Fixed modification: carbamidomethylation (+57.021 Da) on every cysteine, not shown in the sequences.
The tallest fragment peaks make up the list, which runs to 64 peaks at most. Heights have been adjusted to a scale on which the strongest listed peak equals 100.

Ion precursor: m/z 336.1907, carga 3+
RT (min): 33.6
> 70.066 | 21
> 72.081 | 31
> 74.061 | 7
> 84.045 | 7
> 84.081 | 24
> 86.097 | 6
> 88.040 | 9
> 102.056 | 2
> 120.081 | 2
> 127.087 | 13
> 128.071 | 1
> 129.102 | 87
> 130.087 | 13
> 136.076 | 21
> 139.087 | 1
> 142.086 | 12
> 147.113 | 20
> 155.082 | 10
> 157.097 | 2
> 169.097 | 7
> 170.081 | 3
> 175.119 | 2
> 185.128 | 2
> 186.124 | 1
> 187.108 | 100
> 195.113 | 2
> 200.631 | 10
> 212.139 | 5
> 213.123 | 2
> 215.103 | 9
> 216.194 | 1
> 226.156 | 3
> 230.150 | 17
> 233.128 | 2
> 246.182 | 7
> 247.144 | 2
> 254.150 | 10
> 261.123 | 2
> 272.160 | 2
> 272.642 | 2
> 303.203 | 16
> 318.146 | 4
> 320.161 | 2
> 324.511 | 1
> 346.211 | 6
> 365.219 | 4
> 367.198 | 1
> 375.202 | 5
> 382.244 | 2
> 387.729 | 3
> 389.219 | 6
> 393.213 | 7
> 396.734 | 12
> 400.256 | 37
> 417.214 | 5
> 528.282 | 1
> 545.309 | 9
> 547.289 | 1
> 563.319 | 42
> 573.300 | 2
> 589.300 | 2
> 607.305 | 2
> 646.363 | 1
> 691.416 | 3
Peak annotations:
m/z 147.113: y1 +K
m/z 74.061: y1^2
m/z 246.182: y2 +V
m/z 303.203: y3 +G
m/z 400.256: y4 +P
m/z 200.631: y4^2
m/z 563.319: y5 +Y
m/z 691.416: y6 +K
m/z 346.211: y6^2
m/z 396.734: y7^2 +T
m/z 215.103: b2 +DV
m/z 607.305: b5 +TKY
m/z 129.102: y1-H2O
m/z 130.087: y1-NH3
m/z 382.244: y4-H2O
m/z 387.729: y7-H2O^2
m/z 589.300: b5-H2O
m/z 88.040: a1
m/z 187.108: a2
m/z 127.087: int. PG-CO
m/z 155.082: int. PG
m/z 157.097: int. GV
m/z 212.139: int. TK-H2O
m/z 230.150: int. TK
m/z 233.128: int. YP-CO
m/z 254.150: int. PGV
m/z 261.123: int. YP
m/z 318.146: int. YPG
m/z 375.202: int. TKY-H2O
m/z 389.219: int. KYP
m/z 393.213: int. TKY
m/z 417.214: int. YPGV
m/z 70.066: imm. P
m/z 72.081: imm. V
m/z 84.081: imm. K-NH3
m/z 136.076: imm. Y
Putative peptide: DVTKYPGVK
Estimated confidence: 99%
Other contenders: n/a
Modifications: none
Molecular formula: C46H75N11O14
Explained intensity: 87%
Bond coverage: 7 of 8
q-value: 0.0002
Neutral mass: 1005.550 Da

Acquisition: Species of origin: Segatella baroniae B14. Experimental condition: strain: B14; material: cells; medium: M2-B. The proteins underwent trypsin digestion. MS/MS on Q Exactive HF, fragmentation by HCD.